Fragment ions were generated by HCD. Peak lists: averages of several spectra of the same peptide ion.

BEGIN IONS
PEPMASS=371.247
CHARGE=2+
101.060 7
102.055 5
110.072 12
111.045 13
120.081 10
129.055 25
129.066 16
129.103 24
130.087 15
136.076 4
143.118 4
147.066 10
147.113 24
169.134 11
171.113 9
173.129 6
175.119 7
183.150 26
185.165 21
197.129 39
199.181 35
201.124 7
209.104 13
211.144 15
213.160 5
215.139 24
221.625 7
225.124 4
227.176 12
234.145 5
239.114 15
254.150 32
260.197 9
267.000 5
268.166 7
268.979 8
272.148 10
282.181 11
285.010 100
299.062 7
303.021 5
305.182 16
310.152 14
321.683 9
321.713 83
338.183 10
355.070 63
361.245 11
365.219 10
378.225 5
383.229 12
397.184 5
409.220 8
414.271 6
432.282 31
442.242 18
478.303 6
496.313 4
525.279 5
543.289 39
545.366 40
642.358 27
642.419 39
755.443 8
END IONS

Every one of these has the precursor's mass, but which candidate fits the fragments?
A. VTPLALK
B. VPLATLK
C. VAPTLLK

VPLATLK, listed as B. Tally of matched b and y ions: 5 for A, 8 for B and 6 for C.

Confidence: 99%
Peak annotations:
mz,ion
147.113,y1
260.197,y2
361.245,y3
432.282,y4
545.366,y5
642.419,y6
321.713,y6²⁺
197.129,b2
129.103,y1-H2O
130.087,y1-NH3
414.271,y4-H2O
169.134,a2
282.181,internal-PLA
383.229,internal-PLAT
496.313,internal-PLATL